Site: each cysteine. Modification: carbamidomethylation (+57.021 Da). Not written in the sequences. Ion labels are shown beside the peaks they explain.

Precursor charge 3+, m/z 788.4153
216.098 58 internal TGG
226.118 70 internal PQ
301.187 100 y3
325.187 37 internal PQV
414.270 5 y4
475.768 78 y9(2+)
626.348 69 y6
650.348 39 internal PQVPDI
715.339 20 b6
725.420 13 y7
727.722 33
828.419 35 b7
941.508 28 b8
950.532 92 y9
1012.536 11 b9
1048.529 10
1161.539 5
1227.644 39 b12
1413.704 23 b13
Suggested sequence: YTAEHILIATGGWPQVPDIPGK [0.90]
Modifications: none | Formula: C110H167N27O31 | Calculated monoisotopic mass: 2362.2321 Da | Precursor mass error: -3.4 ppm | Explained intensity: 94% | Bonds covered: 10 of 21 | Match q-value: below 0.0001 | Taxon: Pseudomonas putida | Observed mass: 2362.224 Da | Order not shown by the fragments: Y1-I6, T10-G12, P14-Q15, P17-D18, P20-K22

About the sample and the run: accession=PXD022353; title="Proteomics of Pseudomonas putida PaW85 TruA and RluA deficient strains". organism=Pseudomonas putida KT2440. Sample details: strain: PaW85 (KT2440 isogenic); material: whole cells; genotype: truA deletion; medium: M9 glucose + casamino acids; time: mid-log phase. Digest: trypsin. Recorded on LTQ Orbitrap XL.